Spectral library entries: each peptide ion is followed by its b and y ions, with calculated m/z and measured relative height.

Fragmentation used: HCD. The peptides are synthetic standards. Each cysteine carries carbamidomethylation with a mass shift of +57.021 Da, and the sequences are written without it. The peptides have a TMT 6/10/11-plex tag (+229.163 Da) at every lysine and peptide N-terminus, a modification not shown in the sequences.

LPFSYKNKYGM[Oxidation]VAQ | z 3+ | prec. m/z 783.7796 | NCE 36
147.076 17 "y1"
218.114 11 "y2"
317.182 1 "y3"
343.254 100 "b1"
440.307 2 "b2"
587.375 3 "b3"
597.868 4 "b6++"
654.889 3 "b7++"
674.407 3 "b4"
833.518 1 "b8++"
837.471 3 "b5"
838.466 1 "y10++"
881.982 1 "y11++"
943.561 4 "b10++"
1004.042 5 "y13++"
1066.613 5 "b12++"

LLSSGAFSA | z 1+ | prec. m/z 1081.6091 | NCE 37
177.087 1 "y2"
324.155 1 "y3"
343.254 100 "b1"
456.338 49 "b2"
543.370 31 "b3"
630.402 16 "b4"
687.424 34 "b5"
758.461 24 "b6"
905.529 6 "b7"
992.561 2 "b8"

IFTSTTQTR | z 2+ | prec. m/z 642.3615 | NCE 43
175.119 100 "y1"
276.167 14 "y2"
343.254 71 "b1"
404.225 10 "y3"
490.323 42 "b2"
505.273 10 "y4"
591.370 34 "b3"
606.321 6 "y5"
678.402 27 "b4"
693.353 15 "y6"
779.450 15 "b5"
794.400 17 "y7"
880.498 5 "b6"
941.469 32 "y8"